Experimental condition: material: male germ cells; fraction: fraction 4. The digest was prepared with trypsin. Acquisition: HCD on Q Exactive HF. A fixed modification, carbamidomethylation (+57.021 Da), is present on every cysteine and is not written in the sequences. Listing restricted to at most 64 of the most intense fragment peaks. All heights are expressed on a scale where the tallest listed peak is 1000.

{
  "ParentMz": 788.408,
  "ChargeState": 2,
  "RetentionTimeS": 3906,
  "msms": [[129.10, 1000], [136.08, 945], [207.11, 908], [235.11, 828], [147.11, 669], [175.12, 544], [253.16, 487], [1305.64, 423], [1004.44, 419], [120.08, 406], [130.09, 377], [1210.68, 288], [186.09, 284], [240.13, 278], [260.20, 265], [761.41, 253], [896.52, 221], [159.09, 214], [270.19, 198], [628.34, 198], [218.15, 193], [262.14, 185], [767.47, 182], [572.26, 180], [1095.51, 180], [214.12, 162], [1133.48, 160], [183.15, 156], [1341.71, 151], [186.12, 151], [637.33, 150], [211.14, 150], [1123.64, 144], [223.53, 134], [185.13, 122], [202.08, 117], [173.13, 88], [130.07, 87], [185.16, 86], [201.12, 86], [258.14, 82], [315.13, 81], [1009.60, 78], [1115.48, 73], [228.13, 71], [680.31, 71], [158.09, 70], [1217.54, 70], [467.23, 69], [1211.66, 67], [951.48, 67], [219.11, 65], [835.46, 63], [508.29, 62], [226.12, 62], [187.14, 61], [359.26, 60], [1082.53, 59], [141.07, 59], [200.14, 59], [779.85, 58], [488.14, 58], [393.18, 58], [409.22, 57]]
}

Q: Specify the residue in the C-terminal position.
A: K, that is, lysine.

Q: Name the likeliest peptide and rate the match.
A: AYMSNLESHLAVLK, almost certain, 99%

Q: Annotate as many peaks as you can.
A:
y1-H2O: 129.10
y1-NH3: 130.09
Imm-Y: 136.08
y1: 147.11
a2: 207.11
b2: 235.11
y2: 260.20
y3: 359.26
SHLA internal: 409.22
LESH internal: 467.23
b6: 680.31
y7: 767.47
y8: 896.52
y9: 1009.60
y10: 1123.64
y11: 1210.68
b11: 1217.54
y12: 1341.71